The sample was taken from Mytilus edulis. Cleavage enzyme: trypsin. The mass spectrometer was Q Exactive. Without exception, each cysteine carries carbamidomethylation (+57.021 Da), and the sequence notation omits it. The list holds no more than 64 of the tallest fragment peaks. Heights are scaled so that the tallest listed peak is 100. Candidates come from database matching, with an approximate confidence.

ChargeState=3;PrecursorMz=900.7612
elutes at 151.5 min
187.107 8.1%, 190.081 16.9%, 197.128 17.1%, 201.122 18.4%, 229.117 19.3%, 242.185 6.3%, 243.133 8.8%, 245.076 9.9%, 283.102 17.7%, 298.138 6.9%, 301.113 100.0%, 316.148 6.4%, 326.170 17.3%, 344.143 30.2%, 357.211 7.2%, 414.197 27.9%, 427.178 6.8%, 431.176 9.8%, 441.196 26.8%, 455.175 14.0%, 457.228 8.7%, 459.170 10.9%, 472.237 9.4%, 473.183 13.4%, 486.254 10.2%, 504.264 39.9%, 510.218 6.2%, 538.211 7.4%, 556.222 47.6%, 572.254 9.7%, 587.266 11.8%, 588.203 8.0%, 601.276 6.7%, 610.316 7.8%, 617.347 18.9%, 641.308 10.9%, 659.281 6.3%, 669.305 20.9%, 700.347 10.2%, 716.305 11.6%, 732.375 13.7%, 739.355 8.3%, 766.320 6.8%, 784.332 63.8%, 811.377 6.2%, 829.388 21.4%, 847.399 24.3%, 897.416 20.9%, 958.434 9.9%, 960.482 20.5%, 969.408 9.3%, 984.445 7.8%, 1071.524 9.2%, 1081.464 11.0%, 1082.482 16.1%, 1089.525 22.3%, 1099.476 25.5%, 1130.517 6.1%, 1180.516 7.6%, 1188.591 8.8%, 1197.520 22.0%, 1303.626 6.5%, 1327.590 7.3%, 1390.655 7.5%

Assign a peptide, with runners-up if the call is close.
DGQLPVEDDIDLSDVELDDLKDEL
Chance of being right: 99%
Also possible: none

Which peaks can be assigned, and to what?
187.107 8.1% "n/a", 190.081 16.9% "n/a", 197.128 17.1% "internal PV", 201.122 18.4% "internal LS", 229.117 19.3% "internal VE", 242.185 6.3% "internal LK", 243.133 8.8% "y2-H2O+", 245.076 9.9% "internal ED", 283.102 17.7% "b3-H2O+", 298.138 6.9% "internal DLS-H2O", 301.113 100.0% "b3+", 316.148 6.4% "internal DLS", 326.170 17.3% "internal PVE", 344.143 30.2% "internal VED", 357.211 7.2% "internal DLK", 414.197 27.9% "b4+", 427.178 6.8% "n/a", 431.176 9.8% "internal DLSD", 441.196 26.8% "internal PVED", 455.175 14.0% "n/a", 457.228 8.7% "internal DIDL", 459.170 10.9% "internal VEDD", 472.237 9.4% "y8-NH3++", 473.183 13.4% "internal EDDI", 486.254 10.2% "y4-H2O+", 504.264 39.9% "y4+", 510.218 6.2% "n/a", 538.211 7.4% "n/a", 556.222 47.6% "internal PVEDD", 572.254 9.7% "n/a", 587.266 11.8% "n/a", 588.203 8.0% "n/a", 601.276 6.7% "n/a", 610.316 7.8% "b6+", 617.347 18.9% "y5+", 641.308 10.9% "n/a", 659.281 6.3% "n/a", 669.305 20.9% "internal PVEDDI", 700.347 10.2% "n/a", 716.305 11.6% "n/a", 732.375 13.7% "y6+", 739.355 8.3% "b7+", 766.320 6.8% "n/a", 784.332 63.8% "n/a", 811.377 6.2% "n/a", 829.388 21.4% "y7-H2O+", 847.399 24.3% "y7+", 897.416 20.9% "n/a", 958.434 9.9% "n/a", 960.482 20.5% "y8+", 969.408 9.3% "b9+", 984.445 7.8% "n/a", 1071.524 9.2% "y9-H2O+", 1081.464 11.0% "n/a", 1082.482 16.1% "n/a", 1089.525 22.3% "y9+", 1099.476 25.5% "n/a", 1130.517 6.1% "n/a", 1180.516 7.6% "n/a", 1188.591 8.8% "y10+", 1197.520 22.0% "b11+", 1303.626 6.5% "y11+", 1327.590 7.3% "n/a", 1390.655 7.5% "y12+"